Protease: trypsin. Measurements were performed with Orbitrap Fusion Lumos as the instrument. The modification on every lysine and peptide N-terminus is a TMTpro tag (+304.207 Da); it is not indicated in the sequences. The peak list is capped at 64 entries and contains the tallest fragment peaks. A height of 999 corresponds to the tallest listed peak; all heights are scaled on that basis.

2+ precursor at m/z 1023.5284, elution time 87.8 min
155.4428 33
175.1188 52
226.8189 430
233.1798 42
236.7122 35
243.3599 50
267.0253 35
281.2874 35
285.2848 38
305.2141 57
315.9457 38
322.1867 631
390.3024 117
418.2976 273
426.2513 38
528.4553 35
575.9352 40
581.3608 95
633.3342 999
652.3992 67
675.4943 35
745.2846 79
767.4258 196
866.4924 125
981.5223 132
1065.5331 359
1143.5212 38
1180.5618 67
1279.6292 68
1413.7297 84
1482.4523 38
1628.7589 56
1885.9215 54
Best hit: IYADVN[+0.9840]GFLDPVDFR
Posterior probability: 99%
Also possible: none
Elemental formula: C89[13C]7H141N19[15N]2O28
Calculated mass: 2045.0430 Da
Precursor error: -0.4 ppm
Measured neutral mass: 2045.042 Da
Fragment ions:
155.4428 33 unknown
175.1188 52 y1
226.8189 430 unknown
233.1798 42 unknown
236.7122 35 unknown
243.3599 50 unknown
267.0253 35 unknown
281.2874 35 unknown
285.2848 38 unknown
305.2141 57 cleaved tag
315.9457 38 unknown
322.1867 631 y2
390.3024 117 a1
418.2976 273 b1
426.2513 38 unknown
528.4553 35 unknown
575.9352 40 unknown
581.3608 95 b2
633.3342 999 y5
652.3992 67 b3
675.4943 35 unknown
745.2846 79 unknown
767.4258 196 b4
866.4924 125 b5
981.5223 132 b6
1065.5331 359 y9
1143.5212 38 unknown
1180.5618 67 y10
1279.6292 68 y11
1413.7297 84 b10
1482.4523 38 unknown
1628.7589 56 y14
1885.9215 54 unknown